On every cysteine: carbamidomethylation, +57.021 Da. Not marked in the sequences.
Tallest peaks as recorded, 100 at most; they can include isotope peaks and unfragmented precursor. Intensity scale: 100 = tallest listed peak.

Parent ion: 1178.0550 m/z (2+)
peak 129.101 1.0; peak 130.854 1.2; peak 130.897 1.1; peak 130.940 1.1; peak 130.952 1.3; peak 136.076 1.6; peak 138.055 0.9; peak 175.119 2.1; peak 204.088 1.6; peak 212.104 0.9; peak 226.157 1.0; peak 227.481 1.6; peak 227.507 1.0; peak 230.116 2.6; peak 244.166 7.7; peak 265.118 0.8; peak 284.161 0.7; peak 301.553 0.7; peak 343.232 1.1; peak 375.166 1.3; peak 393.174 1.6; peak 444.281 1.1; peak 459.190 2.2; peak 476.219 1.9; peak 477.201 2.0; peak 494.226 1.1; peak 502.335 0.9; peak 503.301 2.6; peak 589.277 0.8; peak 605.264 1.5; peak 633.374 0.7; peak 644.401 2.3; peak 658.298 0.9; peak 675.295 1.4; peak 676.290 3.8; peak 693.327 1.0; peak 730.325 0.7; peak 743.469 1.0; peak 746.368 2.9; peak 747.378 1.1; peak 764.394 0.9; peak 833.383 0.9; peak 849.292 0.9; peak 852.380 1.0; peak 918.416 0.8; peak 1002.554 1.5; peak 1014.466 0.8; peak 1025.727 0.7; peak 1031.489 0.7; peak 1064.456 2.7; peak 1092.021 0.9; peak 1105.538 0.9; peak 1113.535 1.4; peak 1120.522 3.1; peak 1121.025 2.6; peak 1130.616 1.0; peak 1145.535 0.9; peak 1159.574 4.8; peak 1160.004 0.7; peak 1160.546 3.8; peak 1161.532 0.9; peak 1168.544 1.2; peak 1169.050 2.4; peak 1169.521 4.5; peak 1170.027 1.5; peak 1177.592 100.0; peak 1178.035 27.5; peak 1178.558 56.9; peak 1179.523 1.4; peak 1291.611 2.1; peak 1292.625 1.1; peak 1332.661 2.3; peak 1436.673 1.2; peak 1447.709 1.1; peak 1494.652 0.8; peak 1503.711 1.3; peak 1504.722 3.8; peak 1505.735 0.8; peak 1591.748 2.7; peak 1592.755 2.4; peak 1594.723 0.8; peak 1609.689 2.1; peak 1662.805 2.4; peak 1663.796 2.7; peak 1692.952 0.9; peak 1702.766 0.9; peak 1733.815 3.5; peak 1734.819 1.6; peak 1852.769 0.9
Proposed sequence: QTYTQAASGDSDQGSDVSLTVPK
Chance of being right: 99%
Modifications: none
Cleavages seen: 16 of 22
Measured neutral mass: 2354.095 Da
Assignments: 244.166 y2, 343.232 y3, 444.281 y4, 644.401 y6, 743.469 y7, 1002.554 y10, 1130.616 y11, 1332.661 y13, 1447.709 y14, 1504.722 y15, 1591.748 y16, 1662.805 y17, 1733.815 y18, 230.116 b2, 393.174 b3, 494.226 b4, 693.327 b6, 129.101 y1-18, 226.157 y2-18, 212.104 b2-18, 375.166 b3-18, 476.219 b4-18, 477.201 b4-17, 605.264 b5-17, 676.290 b6-17, 833.383 b8-18, 1169.050 parent-18(2+), 1169.521 parent-17(2+), 265.118 internal TY, 136.076 imm. Y, 1170.027 parent-17(2+) iso1, 1505.735 y15 iso1, 1592.755 y16 iso1, 1663.796 y17 iso1, 1734.819 y18 iso1

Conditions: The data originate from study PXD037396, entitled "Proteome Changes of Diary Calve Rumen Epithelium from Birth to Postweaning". Sample species: Bos taurus. The sample: strain: Holstein; material: rumen epithelium. Cleaved with trypsin. MS2 spectra: HCD, acquired on Q Exactive HF.